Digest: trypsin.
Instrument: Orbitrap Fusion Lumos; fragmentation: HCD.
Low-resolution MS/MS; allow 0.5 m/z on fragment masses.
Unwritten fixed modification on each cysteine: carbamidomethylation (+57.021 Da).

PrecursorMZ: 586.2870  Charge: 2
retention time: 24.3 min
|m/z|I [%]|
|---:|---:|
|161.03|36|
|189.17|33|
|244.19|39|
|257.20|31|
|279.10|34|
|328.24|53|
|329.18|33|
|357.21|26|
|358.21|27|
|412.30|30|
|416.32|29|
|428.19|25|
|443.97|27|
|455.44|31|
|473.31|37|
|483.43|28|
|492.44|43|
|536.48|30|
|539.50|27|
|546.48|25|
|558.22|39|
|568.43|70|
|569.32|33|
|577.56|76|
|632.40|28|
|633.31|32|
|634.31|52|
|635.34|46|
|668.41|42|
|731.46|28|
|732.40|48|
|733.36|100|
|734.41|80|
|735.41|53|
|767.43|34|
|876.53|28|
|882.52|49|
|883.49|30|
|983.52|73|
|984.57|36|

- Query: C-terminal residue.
  The residue is lysine (K).

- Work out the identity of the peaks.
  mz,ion
539.50,y4
668.41,y5 +E
767.43,y6 +V
882.52,y7 +D
983.52,y8 +T
492.44,y8++
189.17,b2 +GM
633.31,b6
257.20,y2-H2O
483.43,y8-H2O++
161.03,a2
577.56,precursor-H2O++
883.49,y7 13C
984.57,y8 13C

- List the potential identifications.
  GMTDVETYKK, probability 99%

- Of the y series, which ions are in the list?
  y4, y5, y6, y7 and y8.